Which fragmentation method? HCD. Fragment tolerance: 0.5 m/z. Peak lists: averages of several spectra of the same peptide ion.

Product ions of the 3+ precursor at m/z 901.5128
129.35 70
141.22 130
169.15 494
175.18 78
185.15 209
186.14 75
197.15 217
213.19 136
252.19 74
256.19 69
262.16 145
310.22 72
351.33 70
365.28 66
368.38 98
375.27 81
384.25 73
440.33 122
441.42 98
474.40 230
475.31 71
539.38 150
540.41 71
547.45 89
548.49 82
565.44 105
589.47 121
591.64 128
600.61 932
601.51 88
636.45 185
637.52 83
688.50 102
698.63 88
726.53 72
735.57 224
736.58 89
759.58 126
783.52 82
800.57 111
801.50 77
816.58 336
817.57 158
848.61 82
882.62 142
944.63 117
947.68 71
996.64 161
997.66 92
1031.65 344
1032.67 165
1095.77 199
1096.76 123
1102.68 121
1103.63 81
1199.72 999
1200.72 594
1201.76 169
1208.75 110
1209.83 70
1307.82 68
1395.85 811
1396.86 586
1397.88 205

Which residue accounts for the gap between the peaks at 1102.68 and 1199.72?
The interval measures 97.04 and matches proline (P), residue mass 97.05.

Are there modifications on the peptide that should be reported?
The answer is no.

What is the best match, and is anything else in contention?
LVPVPATVAVFNVPVPASQGAVDVVTR
Confidence in the match: firm

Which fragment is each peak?
175.18 y1; 375.27 y3; 474.40 y4; 589.47 y5; 688.50 y6; 816.58 y8; 944.63 y9; 1031.65 y10; 1102.68 y11; 1199.72 y12; 600.61 y12(2+); 1395.85 y14; 698.63 y14(2+); 213.19 b2; 310.22 b3; 848.61 b9; 947.68 b10; 1208.75 b12; 1307.82 b13; 185.15 a2; 759.58 y7 or b8-H2O; 475.31 y4 iso1; 817.57 y8 iso1; 1032.67 y10 iso1; 1103.63 y11 iso1; 1200.72 y12 iso1; 1209.83 b12 iso1; 1396.86 y14 iso1

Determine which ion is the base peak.
Ion: y12. m/z: 1199.72. Corresponds to the last 12 residues (PASQGAVDVVTR), charge 1+.

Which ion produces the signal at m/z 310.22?
Peak at m/z 310.22, assigned b3: the first 3 residues (LVP), charge 1+.

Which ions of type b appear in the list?
b2, b3, b9, b10, b12 and b13.